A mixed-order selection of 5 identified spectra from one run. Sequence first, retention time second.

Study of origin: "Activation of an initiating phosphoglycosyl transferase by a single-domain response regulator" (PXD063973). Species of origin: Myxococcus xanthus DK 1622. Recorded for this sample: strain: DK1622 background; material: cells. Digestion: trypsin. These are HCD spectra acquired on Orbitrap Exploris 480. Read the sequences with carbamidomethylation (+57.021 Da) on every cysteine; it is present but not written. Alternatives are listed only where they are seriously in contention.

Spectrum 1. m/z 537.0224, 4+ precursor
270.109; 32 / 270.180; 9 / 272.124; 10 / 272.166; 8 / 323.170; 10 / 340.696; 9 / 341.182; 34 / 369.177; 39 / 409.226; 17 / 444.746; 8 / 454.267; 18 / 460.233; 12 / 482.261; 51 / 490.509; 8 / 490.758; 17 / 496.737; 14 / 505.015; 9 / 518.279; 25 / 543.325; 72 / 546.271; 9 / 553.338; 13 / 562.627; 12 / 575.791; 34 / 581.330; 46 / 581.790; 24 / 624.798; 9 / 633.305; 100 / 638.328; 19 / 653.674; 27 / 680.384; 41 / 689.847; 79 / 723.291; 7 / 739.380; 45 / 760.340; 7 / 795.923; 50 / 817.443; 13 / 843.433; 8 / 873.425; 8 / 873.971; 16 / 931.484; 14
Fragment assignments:
  543.325 y5+
  272.166 y5++
  680.384 y6+
  340.696 y6++
  817.443 y7+
  409.226 y7++
  444.746 y8++
  518.279 y9++
  575.791 y10++
  633.305 y11++
  689.847 y12++
  460.233 y12+++
  739.380 y13++
  795.923 y14++
  873.971 y16++
  931.484 y17++
  653.674 y18+++
  490.509 y18++++
  270.109 int PDG
  270.180 int GVL
  272.124 int DGV
  369.177 int PDGV
  482.261 int PDGVL
  581.330 int PDGVLV
  490.758 y18++++ isotope
Peptide call: GEPDGVLVIDDFAHHPTAVR
Match probability: 99%
Eluted at 27.5 min

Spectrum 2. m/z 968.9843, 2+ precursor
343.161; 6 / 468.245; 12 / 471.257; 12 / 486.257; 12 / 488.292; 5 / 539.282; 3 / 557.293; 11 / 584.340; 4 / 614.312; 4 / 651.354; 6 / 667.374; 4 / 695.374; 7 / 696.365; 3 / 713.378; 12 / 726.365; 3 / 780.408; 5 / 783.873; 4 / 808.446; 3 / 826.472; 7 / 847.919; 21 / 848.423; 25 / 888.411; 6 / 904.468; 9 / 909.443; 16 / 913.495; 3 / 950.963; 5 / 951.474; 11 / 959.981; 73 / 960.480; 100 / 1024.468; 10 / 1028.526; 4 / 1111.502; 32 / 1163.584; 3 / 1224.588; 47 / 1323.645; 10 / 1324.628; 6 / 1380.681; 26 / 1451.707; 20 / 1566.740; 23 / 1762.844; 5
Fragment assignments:
  488.292 y4+
  651.354 y5+
  780.408 y6+
  909.443 y7+
  1024.468 y8+
  1111.502 y9+
  1224.588 y10+
  1323.645 y11+
  1380.681 y12+
  1451.707 y13+
  726.365 y13++
  1566.740 y14+
  783.873 y14++
  847.919 y15++
  904.468 y16++
  486.257 b4+
  557.293 b5+
  614.312 b6+
  713.378 b7+
  826.472 b8+
  913.495 b9+
  1028.526 b10+
  1762.844 b16+
  468.245 b4-H2O+
  539.282 b5-H2O+
  695.374 b7-H2O+
  696.365 b7-NH3+
  808.446 b8-H2O+
  959.981 parent-H2O++
  960.480 parent-NH3++
  343.161 int DAGV
  848.423 y15++ isotope
Peptide call: ELKDAGVLSDEEYNAKR
Match probability: 99%
Eluted at 16.3 min

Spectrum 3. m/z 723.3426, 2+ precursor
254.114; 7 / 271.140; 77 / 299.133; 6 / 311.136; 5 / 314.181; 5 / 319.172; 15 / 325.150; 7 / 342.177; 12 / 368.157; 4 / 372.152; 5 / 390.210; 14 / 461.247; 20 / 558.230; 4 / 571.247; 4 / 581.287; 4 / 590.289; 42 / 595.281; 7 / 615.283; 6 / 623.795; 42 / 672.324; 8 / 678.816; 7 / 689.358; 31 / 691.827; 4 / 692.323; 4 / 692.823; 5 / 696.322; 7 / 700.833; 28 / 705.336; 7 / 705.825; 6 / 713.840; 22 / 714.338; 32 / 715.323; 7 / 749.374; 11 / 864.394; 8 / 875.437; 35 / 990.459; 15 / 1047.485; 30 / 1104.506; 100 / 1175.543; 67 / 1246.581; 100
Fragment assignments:
  319.172 y3+
  390.210 y4+
  461.247 y5+
  590.289 y6+
  689.358 y7+
  875.437 y8+
  990.459 y9+
  1047.485 y10+
  1104.506 y11+
  1175.543 y12+
  1246.581 y13+
  623.795 y13++
  271.140 b3+
  342.177 b4+
  571.247 b7+
  615.283 y13-NH3++
  678.816 y14-H2O++
  254.114 b3-NH3+
  325.150 b4-NH3+
  314.181 a4+
  714.338 parent-H2O++
Peptide call: AQAAGGDWVEAASGR
Match probability: 99%
Eluted at 19.7 min

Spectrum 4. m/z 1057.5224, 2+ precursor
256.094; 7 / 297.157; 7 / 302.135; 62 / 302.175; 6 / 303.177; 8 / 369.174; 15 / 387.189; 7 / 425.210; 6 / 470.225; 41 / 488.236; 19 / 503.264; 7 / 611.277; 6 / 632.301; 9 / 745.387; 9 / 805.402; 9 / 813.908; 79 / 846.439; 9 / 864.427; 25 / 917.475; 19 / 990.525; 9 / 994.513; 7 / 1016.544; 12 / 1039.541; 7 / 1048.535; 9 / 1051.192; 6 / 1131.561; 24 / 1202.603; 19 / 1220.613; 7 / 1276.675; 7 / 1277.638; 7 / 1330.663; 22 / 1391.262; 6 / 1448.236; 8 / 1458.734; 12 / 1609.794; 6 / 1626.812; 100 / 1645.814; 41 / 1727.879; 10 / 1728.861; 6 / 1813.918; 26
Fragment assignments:
  303.177 y3+
  503.264 y5+
  632.301 y6+
  745.387 y7+
  846.439 y8+
  917.475 y9+
  1016.544 y10+
  1131.561 y11+
  1202.603 y12+
  1330.663 y13+
  1458.734 y14+
  1626.812 y16+
  813.908 y16++
  1727.879 y17+
  864.427 y17++
  387.189 b4+
  488.236 b5+
  1609.794 y16-NH3+
  805.402 y16-NH3++
  256.094 b3-H2O+
  369.174 b4-H2O+
  470.225 b5-H2O+
  1048.535 parent-H2O++
  297.157 int PAQ
  611.277 int PAQQAD
Peptide call: DASLTPAQQADVATLEAEGAR
Match probability: 99%
Eluted at 25.4 min

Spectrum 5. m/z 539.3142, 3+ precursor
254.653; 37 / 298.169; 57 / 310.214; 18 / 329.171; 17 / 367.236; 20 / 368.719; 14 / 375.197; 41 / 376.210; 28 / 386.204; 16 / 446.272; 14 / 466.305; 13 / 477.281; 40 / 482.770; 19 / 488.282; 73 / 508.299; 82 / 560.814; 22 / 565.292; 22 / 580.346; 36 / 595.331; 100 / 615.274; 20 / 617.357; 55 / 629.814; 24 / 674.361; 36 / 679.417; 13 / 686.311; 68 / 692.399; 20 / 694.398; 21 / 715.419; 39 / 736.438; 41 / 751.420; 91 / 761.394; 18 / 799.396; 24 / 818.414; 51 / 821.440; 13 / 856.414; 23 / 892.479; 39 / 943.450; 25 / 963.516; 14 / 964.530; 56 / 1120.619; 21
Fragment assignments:
  508.299 y4+
  254.653 y4++
  595.331 y5+
  298.169 y5++
  694.398 y6+
  751.420 y7+
  376.210 y7++
  964.530 y10+
  482.770 y10++
  1120.619 y12+
  560.814 y12++
  617.357 y13++
  715.419 y15++
  477.281 y15+++
  310.214 int PVI
  367.236 int PVIG
  466.305 int PVIGV
Peptide call: SVPVIGVGGVGVSPVHR
Match probability: 99%
Probable co-eluting peptide: AEREEALGSWLEAR (3+), giving y3+ 375.197, y4+ 488.282, b5+ 615.274, y5+ 674.361, b6+ 686.311, y6+ 761.394, b7+ 799.396, y7+ 818.414, b8+ 856.414, b9+ 943.450
Eluted at 25.2 min